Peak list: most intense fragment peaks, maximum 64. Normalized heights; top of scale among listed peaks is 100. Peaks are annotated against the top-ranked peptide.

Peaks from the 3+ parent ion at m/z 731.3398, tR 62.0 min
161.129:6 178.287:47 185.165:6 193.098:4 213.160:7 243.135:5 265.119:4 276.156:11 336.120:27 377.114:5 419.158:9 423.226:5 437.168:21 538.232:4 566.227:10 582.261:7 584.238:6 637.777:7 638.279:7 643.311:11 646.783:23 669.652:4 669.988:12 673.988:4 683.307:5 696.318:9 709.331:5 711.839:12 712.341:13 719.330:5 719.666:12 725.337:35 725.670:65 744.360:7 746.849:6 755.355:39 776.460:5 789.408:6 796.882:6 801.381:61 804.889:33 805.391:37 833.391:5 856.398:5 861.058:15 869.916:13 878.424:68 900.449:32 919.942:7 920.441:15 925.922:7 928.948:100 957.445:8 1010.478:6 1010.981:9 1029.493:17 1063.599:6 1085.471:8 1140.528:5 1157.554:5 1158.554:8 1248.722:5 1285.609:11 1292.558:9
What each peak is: no ion series assigned
Candidates, best first: no peptide assigned

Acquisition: The sample was obtained from Escherichia coli. The sample: fraction: peptide SEC fraction 9. The sample was digested using trypsin. Acquired on Orbitrap Fusion Lumos with HCD.